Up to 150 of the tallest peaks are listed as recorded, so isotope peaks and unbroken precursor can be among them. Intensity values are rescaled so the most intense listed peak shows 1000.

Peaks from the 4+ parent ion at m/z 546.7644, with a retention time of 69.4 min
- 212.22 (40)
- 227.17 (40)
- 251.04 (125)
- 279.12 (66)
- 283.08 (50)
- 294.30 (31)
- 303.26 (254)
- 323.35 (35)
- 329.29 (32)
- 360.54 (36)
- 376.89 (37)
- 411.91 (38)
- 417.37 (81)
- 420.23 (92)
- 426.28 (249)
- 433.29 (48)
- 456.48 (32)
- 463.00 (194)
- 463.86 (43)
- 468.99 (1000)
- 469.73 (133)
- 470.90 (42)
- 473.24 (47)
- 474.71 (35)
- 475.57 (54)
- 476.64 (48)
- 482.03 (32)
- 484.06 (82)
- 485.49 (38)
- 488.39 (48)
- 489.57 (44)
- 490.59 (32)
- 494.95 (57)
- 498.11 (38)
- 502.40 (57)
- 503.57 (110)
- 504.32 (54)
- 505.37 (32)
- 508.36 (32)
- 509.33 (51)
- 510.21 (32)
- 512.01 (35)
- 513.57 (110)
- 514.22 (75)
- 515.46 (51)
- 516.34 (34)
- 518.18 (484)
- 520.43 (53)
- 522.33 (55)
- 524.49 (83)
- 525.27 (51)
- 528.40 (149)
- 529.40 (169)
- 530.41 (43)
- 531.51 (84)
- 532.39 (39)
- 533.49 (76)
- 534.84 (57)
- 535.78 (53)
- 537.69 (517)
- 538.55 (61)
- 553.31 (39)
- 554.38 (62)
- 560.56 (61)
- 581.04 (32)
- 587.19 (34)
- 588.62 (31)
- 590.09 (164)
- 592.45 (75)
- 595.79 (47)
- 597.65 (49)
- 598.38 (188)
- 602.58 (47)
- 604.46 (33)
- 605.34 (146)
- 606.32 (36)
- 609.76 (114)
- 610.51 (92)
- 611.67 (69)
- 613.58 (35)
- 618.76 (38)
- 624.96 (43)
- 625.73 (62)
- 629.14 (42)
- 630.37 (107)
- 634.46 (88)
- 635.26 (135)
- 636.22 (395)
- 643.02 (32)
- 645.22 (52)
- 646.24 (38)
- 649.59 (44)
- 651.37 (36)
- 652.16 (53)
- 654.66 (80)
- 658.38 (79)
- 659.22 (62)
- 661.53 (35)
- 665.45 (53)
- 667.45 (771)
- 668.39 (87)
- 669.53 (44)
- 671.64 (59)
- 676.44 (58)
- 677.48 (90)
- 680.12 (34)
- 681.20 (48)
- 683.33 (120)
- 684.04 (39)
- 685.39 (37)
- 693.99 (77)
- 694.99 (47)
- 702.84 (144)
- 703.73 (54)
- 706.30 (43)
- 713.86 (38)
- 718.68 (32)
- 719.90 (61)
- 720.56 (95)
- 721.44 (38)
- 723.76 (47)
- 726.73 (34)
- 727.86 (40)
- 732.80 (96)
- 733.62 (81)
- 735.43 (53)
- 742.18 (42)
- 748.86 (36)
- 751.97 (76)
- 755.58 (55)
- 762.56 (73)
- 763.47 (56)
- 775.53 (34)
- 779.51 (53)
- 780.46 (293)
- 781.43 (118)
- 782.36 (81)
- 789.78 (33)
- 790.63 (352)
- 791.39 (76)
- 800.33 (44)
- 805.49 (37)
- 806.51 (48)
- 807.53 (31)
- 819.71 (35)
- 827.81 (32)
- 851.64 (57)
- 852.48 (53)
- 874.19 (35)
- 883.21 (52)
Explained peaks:
- y2 +GK[Label:13C(6)15N(2)], 212.22
- y4 +HA, 420.23
- y6 +GQ, 605.34
- y6^2+, 303.26
- y7 +D, 720.56
- y8^2+ +M, 426.28
- y9^2+ +D, 484.06
- y11^2+ +LV, 590.09
- y13^2+ +PE, 702.84
- y13^3+, 468.99
- y17^3+, 636.22
- b2 +DY, 279.12
- b4 +LK[Label:13C(6)15N(2)], 528.40
- b6 +DH, 780.46
- b10^2+, 609.76
- b11^2+ +D, 667.45
- b12^2+ +M, 732.80
- b13^2+ +D, 790.63
- y6 isotope, 606.32
- y7 isotope, 721.44
- b6 isotope, 781.43
Rank 1: DYLK[Label:13C(6)15N(2)]DHPELVDMDGQHAGK[Label:13C(6)15N(2)] (confidence 99%)
Chemical formula: C81[13C]12H142N22[15N]4O32S
Precursor mass error: -0.1 ppm
Matched intensity: 36%
Cleavages seen: 10 of 18
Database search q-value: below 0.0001
From protein: tRNA (guanine-N(7)-)-methyltransferase (trmB, A6QHT1)
Location: 11-29
Protein's organism: Staphylococcus aureus
Residues whose order the peaks leave open: D1-Y2, L3-K4, D5-H6, P7-E8, L9-V10, G14-Q15, H16-A17, G18-K19

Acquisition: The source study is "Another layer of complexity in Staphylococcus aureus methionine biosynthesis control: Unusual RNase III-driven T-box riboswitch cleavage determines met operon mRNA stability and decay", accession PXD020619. Sampled organism(s): Staphylococcus aureus subsp. aureus str. Newman. Digestion protease: trypsin. Fragmentation by CID. MS2 resolution: low (0.5 m/z tolerance).